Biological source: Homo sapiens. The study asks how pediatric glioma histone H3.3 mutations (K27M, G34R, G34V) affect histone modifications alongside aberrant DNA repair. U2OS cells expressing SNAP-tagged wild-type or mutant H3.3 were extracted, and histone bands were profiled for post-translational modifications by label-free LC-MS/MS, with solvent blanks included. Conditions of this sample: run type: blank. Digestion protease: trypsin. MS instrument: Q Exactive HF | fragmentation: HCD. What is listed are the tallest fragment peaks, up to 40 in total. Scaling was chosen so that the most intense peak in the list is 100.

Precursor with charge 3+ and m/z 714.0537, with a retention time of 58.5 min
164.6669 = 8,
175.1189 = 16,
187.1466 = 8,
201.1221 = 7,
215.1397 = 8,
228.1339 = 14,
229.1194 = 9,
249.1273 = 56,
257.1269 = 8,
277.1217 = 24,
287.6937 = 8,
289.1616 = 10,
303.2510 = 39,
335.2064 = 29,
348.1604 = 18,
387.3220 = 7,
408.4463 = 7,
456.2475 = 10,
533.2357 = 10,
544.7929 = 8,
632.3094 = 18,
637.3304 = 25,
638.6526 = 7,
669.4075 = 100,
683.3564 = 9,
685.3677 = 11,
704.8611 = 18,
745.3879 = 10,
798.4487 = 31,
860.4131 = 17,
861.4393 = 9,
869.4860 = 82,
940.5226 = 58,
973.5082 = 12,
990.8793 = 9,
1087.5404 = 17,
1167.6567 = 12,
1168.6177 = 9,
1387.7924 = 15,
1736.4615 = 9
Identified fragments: y1 = 175.1189; y2 = 289.1616; y5 = 669.4075; y5^2+ = 335.2064; y6 = 798.4487; y7 = 869.4860; y8 = 940.5226; y10 = 1167.6567; b7 = 745.3879; b8 = 860.4131; b9 = 973.5082; b10 = 1087.5404; int. DI-CO = 201.1221; int. QV = 228.1339; int. DI = 229.1194; int. DINL = 456.2475
Proposed peptide: M(+15.99)IASQVVDINLAAEPK(+56.03)VNR (probable)
Modifications: oxidation on M1 and propionylation on K16
Molecular formula: C92H158N26O30S
Monoisotopic mass: 2139.1358 Da
Precursor error: +1.6 ppm
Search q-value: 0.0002
Measured neutral mass: 2139.139 Da
Residues the ladder does not order: M1-V7, P15-V17